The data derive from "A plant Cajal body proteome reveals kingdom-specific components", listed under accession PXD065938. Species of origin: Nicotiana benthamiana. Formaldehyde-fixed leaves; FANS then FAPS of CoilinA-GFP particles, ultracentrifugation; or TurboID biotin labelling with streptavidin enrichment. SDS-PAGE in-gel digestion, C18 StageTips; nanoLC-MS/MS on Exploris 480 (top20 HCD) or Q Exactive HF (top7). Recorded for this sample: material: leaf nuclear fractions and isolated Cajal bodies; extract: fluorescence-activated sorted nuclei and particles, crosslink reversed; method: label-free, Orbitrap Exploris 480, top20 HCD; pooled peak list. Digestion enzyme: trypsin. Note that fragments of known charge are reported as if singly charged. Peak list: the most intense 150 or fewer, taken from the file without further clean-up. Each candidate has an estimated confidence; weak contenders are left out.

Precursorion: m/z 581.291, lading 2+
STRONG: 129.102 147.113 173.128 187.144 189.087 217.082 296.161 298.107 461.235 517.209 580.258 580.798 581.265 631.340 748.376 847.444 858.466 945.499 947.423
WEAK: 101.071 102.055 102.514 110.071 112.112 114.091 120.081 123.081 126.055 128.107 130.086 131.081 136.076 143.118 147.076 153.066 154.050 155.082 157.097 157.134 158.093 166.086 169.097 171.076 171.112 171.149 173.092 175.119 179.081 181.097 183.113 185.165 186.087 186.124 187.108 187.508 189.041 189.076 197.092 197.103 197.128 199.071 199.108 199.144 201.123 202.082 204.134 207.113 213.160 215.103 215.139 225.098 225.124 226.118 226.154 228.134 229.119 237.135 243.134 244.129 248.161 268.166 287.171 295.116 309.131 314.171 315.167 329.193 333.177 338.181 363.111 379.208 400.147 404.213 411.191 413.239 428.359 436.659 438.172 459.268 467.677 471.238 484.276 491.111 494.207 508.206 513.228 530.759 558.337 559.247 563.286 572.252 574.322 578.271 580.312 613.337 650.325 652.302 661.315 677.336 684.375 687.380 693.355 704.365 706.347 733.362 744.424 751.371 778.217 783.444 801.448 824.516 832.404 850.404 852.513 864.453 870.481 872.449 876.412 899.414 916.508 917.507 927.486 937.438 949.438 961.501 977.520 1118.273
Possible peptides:
1) SESGGLGLGAEGK - confident
Calculated mass: 1160.5673 Da
Intensity explained: 35%
Neutral mass: 1160.567 Da
Order not shown by the fragments: S1-E2
Identified fragments: 147.113 y1+ +K, 204.134 y2+ +G, 333.177 y3+ +E, 404.213 y4+ +A, 461.235 y5+ +G, 574.322 y6+ +L, 631.340 y7+ +G, 744.424 y8+ +L, 801.448 y9+ +G, 858.466 y10+ +G, 945.499 y11+ +S, 217.082 b2+ +SE, 129.102 y1-H2O+, 130.086 y1-NH3+, 186.124 y2-H2O+, 187.108 y2-NH3+, 315.167 y3-H2O+, 927.486 y11-H2O+, 199.071 b2-H2O+, 400.147 b5-H2O+, 513.228 b6-H2O+, 189.087 a2+, 143.118 internal-GL-CO, 171.112 internal-GL, 202.082 internal-SGG, 228.134 internal-GGL, 102.055 immonium E